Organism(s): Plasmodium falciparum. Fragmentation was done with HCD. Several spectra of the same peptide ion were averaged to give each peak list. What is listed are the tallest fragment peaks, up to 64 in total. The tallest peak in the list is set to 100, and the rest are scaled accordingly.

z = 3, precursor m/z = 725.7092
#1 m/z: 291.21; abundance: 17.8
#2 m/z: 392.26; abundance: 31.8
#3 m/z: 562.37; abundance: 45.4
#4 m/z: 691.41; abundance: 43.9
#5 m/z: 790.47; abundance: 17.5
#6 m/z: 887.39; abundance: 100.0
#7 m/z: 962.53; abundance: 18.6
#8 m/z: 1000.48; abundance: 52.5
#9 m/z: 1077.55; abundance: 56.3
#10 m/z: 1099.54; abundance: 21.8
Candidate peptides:
  (itraq4)-NVDNNADLVNGDVEGLTK(itraq4) (0.99)
Share of listed intensity explained: 86%
Bond coverage: 9 of 17
Stretches of unproven order: N1-D7, G11-D12, G15-L16
Ion assignments: 291.21 y1, 392.26 y2, 562.37 y4, 691.41 y5, 790.47 y6, 962.53 y8, 887.39 b7, 1000.48 b8, 1099.54 b9